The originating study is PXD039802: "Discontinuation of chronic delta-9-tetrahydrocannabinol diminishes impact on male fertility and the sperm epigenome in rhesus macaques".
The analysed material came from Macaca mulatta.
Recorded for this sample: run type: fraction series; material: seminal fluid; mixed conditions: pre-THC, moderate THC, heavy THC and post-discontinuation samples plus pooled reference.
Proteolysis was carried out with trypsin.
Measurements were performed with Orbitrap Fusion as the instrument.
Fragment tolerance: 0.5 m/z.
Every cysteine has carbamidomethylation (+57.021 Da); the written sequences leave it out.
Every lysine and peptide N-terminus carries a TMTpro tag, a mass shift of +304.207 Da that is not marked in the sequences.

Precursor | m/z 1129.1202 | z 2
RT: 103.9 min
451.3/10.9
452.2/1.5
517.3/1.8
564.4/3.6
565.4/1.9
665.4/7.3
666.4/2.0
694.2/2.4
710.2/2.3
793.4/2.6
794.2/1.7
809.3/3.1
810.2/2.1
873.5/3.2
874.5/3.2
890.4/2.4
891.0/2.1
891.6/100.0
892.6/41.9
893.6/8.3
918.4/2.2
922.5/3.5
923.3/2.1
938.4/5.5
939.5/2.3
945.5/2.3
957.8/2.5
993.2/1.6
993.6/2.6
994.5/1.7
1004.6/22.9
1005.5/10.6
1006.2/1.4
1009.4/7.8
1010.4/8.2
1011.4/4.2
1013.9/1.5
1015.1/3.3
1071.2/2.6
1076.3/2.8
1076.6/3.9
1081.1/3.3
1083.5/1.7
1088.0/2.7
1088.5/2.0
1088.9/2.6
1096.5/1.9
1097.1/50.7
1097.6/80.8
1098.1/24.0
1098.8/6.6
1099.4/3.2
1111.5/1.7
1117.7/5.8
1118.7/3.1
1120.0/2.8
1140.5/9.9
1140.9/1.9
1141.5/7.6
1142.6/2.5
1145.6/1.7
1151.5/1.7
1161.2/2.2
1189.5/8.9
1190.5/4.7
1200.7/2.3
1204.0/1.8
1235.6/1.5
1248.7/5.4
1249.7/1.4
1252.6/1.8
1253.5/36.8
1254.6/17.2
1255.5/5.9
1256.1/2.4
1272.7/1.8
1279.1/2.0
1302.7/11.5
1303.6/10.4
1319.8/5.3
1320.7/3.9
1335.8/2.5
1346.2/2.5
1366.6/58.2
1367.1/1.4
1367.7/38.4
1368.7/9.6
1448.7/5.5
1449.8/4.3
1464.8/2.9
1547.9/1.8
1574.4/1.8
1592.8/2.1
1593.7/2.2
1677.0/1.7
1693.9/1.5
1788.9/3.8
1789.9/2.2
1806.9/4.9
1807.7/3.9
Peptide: M(ox)EEVEAMLLPETLK
Conf.: 0.99
Mods: oxidation on M1
Molecular formula: C87[13C]14H171N17[15N]4O31S2
Calculated mass: 2256.2242 Da
Explained intensity: 53%
Bond coverage: 10 of 13
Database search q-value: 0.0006
Precursor neutral mass: 2256.226 Da
Order not shown by the fragments: M1-E3, P10-E11
Fragment assignments: 451.3 = y1; 564.4 = y2; 665.4 = y3; 666.4 = y3 iso1; 710.2 = b3; 809.3 = b4; 810.2 = b4 iso1; 873.5 = y5-18; 891.6 = y5; 892.6 = y5 iso1; 938.4 = b5; 939.5 = b5 iso1; 1004.6 = y6; 1005.5 = y6 iso1; 1009.4 = b6; 1117.7 = y7; 1118.7 = y7 iso1; 1120.0 = parent-18^2; 1140.5 = b7; 1248.7 = y8; 1249.7 = y8 iso1; 1253.5 = b8; 1254.6 = b8 iso1; 1302.7 = y9-17; 1303.6 = y9-17 iso1; 1319.8 = y9; 1320.7 = y9 iso1; 1366.6 = b9; 1448.7 = y10; 1449.8 = y10 iso1; 1592.8 = b11; 1593.7 = b11 iso1; 1806.9 = b13; 1807.7 = b13 iso1